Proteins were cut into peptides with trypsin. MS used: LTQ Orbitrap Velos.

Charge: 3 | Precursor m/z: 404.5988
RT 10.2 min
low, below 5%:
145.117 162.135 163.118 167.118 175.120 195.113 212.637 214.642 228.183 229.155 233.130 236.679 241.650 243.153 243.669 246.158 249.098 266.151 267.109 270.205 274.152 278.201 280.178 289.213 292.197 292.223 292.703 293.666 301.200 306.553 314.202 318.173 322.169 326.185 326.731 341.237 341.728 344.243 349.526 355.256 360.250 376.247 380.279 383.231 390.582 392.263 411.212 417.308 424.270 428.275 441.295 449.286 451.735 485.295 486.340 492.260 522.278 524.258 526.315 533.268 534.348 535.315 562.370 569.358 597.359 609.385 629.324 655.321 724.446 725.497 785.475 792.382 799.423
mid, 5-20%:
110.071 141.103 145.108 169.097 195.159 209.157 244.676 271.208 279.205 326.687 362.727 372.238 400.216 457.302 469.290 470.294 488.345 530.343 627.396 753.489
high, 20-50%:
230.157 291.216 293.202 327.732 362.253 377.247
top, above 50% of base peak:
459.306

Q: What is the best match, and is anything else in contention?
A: [iTRAQ4plex]-K[iTRAQ4plex]APPAPAK[iTRAQ4plex]
ID confidence: 0.99

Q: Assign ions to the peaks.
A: 141.103 [internal AP-CO], 145.108 [tag ion], 167.118 [internal PP-CO], 169.097 [internal AP], 195.113 [internal PP], 209.157 [b(1)++], 230.157 [y(3)++], 244.676 [b(2)++], 266.151 [internal APP], 291.216 [y(1)], 292.223 [y(1) isotope], 293.202 [b(3)++], 314.202 [y(5)++], 341.728 [b(4)++], 344.243 [y(2)-H2O], 362.253 [y(2)], 362.727 [y(6)++], 377.247 [b(5)++], 417.308 [b(1)], 441.295 [y(3)-H2O], 459.306 [y(3)], 488.345 [b(2)], 530.343 [y(4)], 627.396 [y(5)], 724.446 [y(6)], 725.497 [a(5)], 753.489 [b(5)]

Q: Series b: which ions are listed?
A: b1, b2, b3, b4 and b5.

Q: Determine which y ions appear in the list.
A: y1, y2, y3, y4, y5 and y6.